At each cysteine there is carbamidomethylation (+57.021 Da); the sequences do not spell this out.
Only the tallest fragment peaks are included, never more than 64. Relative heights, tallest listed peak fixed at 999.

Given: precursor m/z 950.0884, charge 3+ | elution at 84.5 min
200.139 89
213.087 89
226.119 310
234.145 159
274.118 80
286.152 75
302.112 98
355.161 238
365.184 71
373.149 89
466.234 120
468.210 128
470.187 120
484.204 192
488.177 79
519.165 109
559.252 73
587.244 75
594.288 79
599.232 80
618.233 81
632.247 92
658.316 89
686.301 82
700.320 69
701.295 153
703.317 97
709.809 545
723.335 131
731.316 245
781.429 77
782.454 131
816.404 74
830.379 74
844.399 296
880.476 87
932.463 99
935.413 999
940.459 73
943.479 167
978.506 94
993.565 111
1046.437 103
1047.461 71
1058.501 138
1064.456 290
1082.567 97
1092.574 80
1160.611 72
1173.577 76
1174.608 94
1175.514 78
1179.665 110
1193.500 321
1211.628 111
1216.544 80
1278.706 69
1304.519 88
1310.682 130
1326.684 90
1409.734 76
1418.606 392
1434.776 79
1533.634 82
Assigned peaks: 234.15 [y2 +SK], 365.18 [y3 +M], 466.23 [y4 +T], 594.29 [y5 +Q], 723.34 [y6 +E], 935.41 [y8 +PD], 468.21 [y8(2+)], 1064.46 [y9 +E], 1193.50 [y10 +E], 1418.61 [y12 +PQ], 709.81 [y12(2+)], 1533.63 [y13 +D], 286.15 [b2 +VW], 618.23 [b5 +GCD], 731.32 [b6 +I], 844.40 [b7 +I], 943.48 [b8 +V], 1058.50 [b9 +D], 1046.44 [y9-18], 1304.52 [y11-17], 701.30 [y12-17(2+)], 703.32 [a6], 816.40 [a7], 213.09 [int(DP)], 226.12 [int(PQ)], 274.12 [int(DW-28)], 302.11 [int(DW)], 355.16 [int(PQE)], 373.15 [int(DWA)], 470.19 [int(DPQE)], 484.20 [int(PQEE)], 488.18 [int(DWAD)], 519.17 [int(WGCD)]
Peptide call: VWGCDIIVDWADPQEEPDEQTMSK
Reliability: 0.99
PTMs: only the fixed ones
Theoretical neutral mass: 2847.2368 Da
Intensity explained: 70%
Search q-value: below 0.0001
Observed mass: 2847.243 Da

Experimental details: The sample was sourced from Nasonia vitripennis. Protease: trypsin. Instrument: Q Exactive HF.